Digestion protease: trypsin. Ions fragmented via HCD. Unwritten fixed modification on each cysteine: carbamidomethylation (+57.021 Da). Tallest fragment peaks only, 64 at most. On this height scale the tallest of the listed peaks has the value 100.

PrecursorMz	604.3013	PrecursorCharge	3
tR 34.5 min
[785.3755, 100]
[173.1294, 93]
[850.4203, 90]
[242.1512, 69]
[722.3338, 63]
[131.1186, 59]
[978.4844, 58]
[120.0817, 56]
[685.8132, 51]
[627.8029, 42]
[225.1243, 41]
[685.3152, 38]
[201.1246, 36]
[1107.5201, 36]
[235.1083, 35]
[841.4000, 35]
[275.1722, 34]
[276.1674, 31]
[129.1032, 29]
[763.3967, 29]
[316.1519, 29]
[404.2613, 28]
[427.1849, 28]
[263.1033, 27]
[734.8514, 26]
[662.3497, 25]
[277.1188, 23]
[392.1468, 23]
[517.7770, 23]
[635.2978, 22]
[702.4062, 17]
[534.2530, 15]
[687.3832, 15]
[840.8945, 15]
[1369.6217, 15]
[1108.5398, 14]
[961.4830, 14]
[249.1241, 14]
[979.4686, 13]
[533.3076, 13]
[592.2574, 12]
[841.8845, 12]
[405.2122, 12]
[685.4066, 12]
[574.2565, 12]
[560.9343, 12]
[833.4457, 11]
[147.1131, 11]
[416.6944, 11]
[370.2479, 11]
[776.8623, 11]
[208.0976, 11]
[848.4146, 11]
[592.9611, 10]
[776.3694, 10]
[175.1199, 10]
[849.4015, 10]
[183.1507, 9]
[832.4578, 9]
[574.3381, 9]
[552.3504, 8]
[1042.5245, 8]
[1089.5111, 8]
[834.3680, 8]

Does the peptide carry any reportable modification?
No modifications to list.

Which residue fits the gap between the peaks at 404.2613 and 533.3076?
A gap of 129.0463 fits glutamate (E), residue mass 129.0426.

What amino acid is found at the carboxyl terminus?
K = lysine.

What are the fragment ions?
147.1131: y1
404.2613: y3
533.3076: y4
662.3497: y5
763.3967: y6
850.4203: y7
978.4844: y8
1107.5201: y9
627.8029: y10^2+
1369.6217: y11
685.3152: y11^2+
734.8514: y12^2+
785.3755: y13^2+
849.4015: y14^2+
242.1512: b2
129.1032: y1-18
1089.5111: y9-18
776.3694: y13-18^2+
776.8623: y13-17^2+
840.8945: y14-17^2+
225.1243: b2-17
173.1294: int(TV-28)
201.1246: int(TV)
235.1083: int(DF-28)
249.1241: int(FE-28)
263.1033: int(DF)
277.1188: int(FE)
316.1519: int(TVD)
392.1468: int(DFE)
120.0817: immonium F
685.8132: y11^2+ 13C

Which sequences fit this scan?
  LQTVDFEQSTEETRK (confidence 99%)

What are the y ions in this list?
y1, y3, y4, y5, y6, y7, y8, y9, y10, y11, y12, y13 and y14.